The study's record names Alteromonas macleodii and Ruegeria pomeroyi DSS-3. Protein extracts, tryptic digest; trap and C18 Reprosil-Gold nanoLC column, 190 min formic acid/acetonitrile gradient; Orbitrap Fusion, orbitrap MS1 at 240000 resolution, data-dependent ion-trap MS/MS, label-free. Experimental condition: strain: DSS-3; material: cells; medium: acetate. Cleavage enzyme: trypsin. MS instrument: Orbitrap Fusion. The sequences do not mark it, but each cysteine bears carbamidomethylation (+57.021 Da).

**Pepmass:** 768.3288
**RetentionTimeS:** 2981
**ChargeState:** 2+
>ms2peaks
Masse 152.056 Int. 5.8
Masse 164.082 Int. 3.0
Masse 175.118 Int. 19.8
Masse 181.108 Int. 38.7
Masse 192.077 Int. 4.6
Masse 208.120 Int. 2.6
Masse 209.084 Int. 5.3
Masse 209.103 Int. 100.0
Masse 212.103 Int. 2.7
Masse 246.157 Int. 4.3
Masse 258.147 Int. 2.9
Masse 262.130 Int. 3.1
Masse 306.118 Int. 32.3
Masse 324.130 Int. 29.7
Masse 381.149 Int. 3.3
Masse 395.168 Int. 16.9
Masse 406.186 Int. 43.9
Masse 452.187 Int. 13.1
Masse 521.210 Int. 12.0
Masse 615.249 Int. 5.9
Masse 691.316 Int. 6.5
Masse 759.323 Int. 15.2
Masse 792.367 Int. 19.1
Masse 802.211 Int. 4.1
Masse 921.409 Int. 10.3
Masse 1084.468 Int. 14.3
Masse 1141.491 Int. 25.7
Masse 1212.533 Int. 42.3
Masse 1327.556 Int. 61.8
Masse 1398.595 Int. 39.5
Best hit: HADAGYETAVDCAR
P(correct): 0.99
Formula: C62H94N20O24S | Precursor mass error: -2.6 ppm | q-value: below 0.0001 | Protein: Urocanate hydratase (hutU, Q5LRD6) | Position in protein: 535-548 | Stretches of unproven order: A9-V10
Peak labels:
* 175.118 = y1
* 181.108 = a2
* 209.103 = b2
* 246.157 = y2
* 306.118 = b3-H2O
* 324.130 = b3
* 395.168 = b4
* 406.186 = y3
* 452.187 = b5
* 521.210 = y4
* 615.249 = b6
* 691.316 = y6
* 759.323 = p-H2O 2+
* 792.367 = y7
* 921.409 = y8
* 1084.468 = y9
* 1141.491 = y10
* 1212.533 = y11
* 1327.556 = y12
* 1398.595 = y13